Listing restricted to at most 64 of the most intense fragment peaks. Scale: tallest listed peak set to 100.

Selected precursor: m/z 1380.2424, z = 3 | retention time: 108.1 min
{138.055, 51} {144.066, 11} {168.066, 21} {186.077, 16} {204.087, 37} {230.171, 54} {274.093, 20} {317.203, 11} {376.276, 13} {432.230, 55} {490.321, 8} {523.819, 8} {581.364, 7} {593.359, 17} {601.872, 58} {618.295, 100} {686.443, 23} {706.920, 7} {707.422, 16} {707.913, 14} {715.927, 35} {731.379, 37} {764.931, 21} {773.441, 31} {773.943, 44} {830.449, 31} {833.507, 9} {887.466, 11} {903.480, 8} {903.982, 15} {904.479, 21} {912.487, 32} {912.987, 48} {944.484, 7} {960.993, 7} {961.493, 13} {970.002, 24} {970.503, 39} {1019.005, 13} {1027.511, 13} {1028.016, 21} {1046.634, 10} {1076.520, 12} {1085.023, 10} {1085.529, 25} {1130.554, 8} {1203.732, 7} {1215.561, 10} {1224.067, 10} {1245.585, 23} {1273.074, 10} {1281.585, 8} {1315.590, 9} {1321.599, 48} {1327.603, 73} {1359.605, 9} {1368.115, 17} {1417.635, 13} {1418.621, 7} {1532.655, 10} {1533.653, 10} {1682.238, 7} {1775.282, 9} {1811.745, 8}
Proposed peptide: (+229.16)-SDADLVGGGEDGDDY(+79.97)DDDDY(+79.97)DDIDRGRFPVNK(+229.16) - 99%
Molecular formula: C161[13C]8H252N42[15N]2O73P2; Theoretical neutral mass: 4137.7044 Da; Protein: Receptor-type tyrosine-protein phosphatase zeta (Ptprz1, B9EKR1); Location: 1416-1447; Protein's organism: Mus musculus; Order taken from the database: A3-D4, G9-E10, G12-D13, Y15-D21, I23-D24, G26-R27, P29-V30
Peak labels:
{138.055, 51}[?] {144.066, 11}[?] {168.066, 21}[?] {186.077, 16}[?] {204.087, 37}[?] {230.171, 54}[cleaved tag] {274.093, 20}[?] {317.203, 11}[b1] {376.276, 13}[y1] {432.230, 55}[b2] {490.321, 8}[y2] {523.819, 8}[y7(2+)] {581.364, 7}[?] {593.359, 17}[y8-17(2+)] {601.872, 58}[y8(2+)] {618.295, 100}[b4] {686.443, 23}[y4] {706.920, 7}[y10-18(2+)] {707.422, 16}[?] {707.913, 14}[?] {715.927, 35}[y10(2+)] {731.379, 37}[b5] {764.931, 21}[y11-17(2+)] {773.441, 31}[y11(2+)] {773.943, 44}[y11(2+) 13C] {830.449, 31}[b6] {833.507, 9}[y5] {887.466, 11}[b7] {903.480, 8}[?] {903.982, 15}[?] {904.479, 21}[?] {912.487, 32}[?] {912.987, 48}[?] {944.484, 7}[b8] {960.993, 7}[?] {961.493, 13}[?] {970.002, 24}[?] {970.503, 39}[?] {1019.005, 13}[?] {1027.511, 13}[?] {1028.016, 21}[?] {1046.634, 10}[y7] {1076.520, 12}[?] {1085.023, 10}[?] {1085.529, 25}[?] {1130.554, 8}[b10] {1203.732, 7}[?] {1215.561, 10}[?] {1224.067, 10}[?] {1245.585, 23}[b11] {1273.074, 10}[?] {1281.585, 8}[?] {1315.590, 9}[?] {1321.599, 48}[?] {1327.603, 73}[?] {1359.605, 9}[?] {1368.115, 17}[?] {1417.635, 13}[b13] {1418.621, 7}[?] {1532.655, 10}[b14] {1533.653, 10}[b14 13C] {1682.238, 7}[?] {1775.282, 9}[?] {1811.745, 8}[?]

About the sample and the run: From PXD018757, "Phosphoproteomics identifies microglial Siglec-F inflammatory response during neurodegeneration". Organism: Mus musculus. Urea lysis, trypsin digestion, TMT 6/10-plex labelling, pTyr IP plus IMAC, pSer/pThr motif IP, high-pH fractionation, Fe-NTA; nanoLC-MS/MS on Q Exactive Plus/HF-X Orbitrap, HCD. The sample: method: TMT labelled, phosphopeptide enrichment, LC-MS/MS. Digestion of the proteins employed trypsin. Fragmentation by HCD.